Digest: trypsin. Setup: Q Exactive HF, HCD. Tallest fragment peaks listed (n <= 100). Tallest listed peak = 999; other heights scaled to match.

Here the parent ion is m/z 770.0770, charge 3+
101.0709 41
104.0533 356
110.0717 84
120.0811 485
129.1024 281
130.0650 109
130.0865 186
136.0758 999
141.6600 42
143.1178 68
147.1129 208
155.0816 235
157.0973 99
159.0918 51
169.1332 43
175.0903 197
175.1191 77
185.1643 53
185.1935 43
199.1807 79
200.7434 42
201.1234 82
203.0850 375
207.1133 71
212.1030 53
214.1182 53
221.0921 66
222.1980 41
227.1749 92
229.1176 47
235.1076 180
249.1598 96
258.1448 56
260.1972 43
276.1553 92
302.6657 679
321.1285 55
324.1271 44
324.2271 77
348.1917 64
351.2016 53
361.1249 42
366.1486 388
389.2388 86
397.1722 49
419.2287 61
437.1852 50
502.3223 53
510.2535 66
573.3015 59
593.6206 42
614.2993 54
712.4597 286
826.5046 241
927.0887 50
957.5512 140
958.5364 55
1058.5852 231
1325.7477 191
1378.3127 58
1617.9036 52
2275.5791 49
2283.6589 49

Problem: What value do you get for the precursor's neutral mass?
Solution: The expression (m/z − 1.00728) × 3 evaluates to 2307.209 Da.

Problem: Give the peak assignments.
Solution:
m/z 104.05: M immonium
m/z 129.10: y1-H2O
m/z 130.09: y1-NH3
m/z 136.08: Y immonium
m/z 147.11: y1
m/z 155.08: internal PG
m/z 157.10: internal GV
m/z 175.09: a2
m/z 199.18: internal LL-CO
m/z 203.09: b2
m/z 207.11: internal AY-CO
m/z 212.10: internal NP
m/z 214.12: internal VN
m/z 221.09: internal YG
m/z 227.17: internal LL
m/z 235.11: internal AY
m/z 258.14: y2-H2O
m/z 276.16: y2
m/z 324.23: internal PLL
m/z 348.19: internal AYI
m/z 366.15: b3
m/z 389.24: y3
m/z 419.23: internal AYIA
m/z 502.32: y4
m/z 614.30: internal PGLTMN
m/z 712.46: y6
m/z 826.50: y7
m/z 957.55: y8
m/z 1058.59: y9
m/z 1325.75: y12

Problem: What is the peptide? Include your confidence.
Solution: {"MAYIAYGVNPGLTMNPLLIEK": 0.99}

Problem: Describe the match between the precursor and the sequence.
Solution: The calculated m/z equals 770.0742; accordingly, the error equals +3.7 ppm.

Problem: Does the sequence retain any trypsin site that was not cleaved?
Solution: Zero.

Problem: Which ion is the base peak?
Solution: That's Y immonium at m/z 136.0758, in other words the immonium ion of tyrosine.